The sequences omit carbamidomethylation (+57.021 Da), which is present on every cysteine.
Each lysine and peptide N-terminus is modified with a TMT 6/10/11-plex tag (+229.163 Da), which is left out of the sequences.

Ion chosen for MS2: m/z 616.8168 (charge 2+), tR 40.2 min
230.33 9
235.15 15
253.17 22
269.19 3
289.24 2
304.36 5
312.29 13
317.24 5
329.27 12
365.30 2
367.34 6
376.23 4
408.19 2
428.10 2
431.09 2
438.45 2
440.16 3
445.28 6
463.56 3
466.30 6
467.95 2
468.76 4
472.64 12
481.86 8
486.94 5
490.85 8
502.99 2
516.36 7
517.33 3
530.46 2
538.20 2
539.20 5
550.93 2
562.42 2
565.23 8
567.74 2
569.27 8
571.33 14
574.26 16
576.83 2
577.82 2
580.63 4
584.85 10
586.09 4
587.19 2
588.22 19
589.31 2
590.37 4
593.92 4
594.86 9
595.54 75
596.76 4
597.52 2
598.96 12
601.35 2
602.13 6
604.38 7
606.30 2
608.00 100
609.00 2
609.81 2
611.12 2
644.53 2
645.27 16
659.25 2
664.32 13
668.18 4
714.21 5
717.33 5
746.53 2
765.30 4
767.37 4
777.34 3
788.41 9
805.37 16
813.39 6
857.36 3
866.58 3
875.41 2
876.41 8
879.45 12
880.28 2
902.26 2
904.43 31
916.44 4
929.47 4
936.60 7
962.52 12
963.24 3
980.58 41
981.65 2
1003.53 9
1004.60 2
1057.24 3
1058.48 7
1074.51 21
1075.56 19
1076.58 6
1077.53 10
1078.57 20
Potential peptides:
1) SQAECVPGR [very strong]
Elemental formula: C47[13C]4H86N15[15N]O17S; Precursor mass error: +0.7 ppm; Matched intensity: 32%; Bonds covered: 7 of 8; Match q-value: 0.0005; Protein match: Transmembrane protein (PAPYR_6318, A0ABQ8UFK2); Protein positions: 1633-1641; Organism: Paratrimastix pyriformis; Measured neutral mass: 1231.619 Da; Order not fixed by the main ion series: P7-G8
Fragment assignments: [(329.27, "y3"), (588.22, "y5"), (717.33, "y6"), (788.41, "y7"), (916.44, "y8"), (317.24, "b1"), (445.28, "b2"), (516.36, "b3"), (645.27, "b4"), (805.37, "b5"), (904.43, "b6"), (1058.48, "b8"), (312.29, "y3-NH3"), (571.33, "y5-NH3"), (608.00, "precursor-H2O²⁺"), (517.33, "b3 iso1"), (589.31, "y5 iso1")]

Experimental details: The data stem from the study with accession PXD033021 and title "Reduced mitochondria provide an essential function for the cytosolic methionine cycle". Species of origin: Paratrimastix pyriformis. Enzyme used for proteolysis: trypsin. Spectra were acquired by CID fragmentation; the instrument was Orbitrap Fusion. Fragment masses are of low resolution, good to about 0.5 m/z.